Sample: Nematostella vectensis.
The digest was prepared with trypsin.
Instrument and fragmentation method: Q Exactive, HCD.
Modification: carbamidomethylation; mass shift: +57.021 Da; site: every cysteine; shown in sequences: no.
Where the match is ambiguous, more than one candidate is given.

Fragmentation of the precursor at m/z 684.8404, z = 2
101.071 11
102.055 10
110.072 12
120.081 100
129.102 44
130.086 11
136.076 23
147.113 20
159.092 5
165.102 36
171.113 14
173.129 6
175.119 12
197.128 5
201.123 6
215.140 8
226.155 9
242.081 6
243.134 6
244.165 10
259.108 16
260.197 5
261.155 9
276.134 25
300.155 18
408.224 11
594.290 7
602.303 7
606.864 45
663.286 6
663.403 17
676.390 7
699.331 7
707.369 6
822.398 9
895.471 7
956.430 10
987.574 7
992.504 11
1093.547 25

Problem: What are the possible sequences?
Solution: LGEIEQFEFEK
How sure: 99%

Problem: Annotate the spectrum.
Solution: 120.081 imm(F), 129.102 y1-H2O+, 147.113 y1+, 300.155 b3+, 171.113 b2+, 130.086 y1-NH3+, 101.071 imm(Q), 956.430 y7+, 102.055 imm(E), 699.331 y5+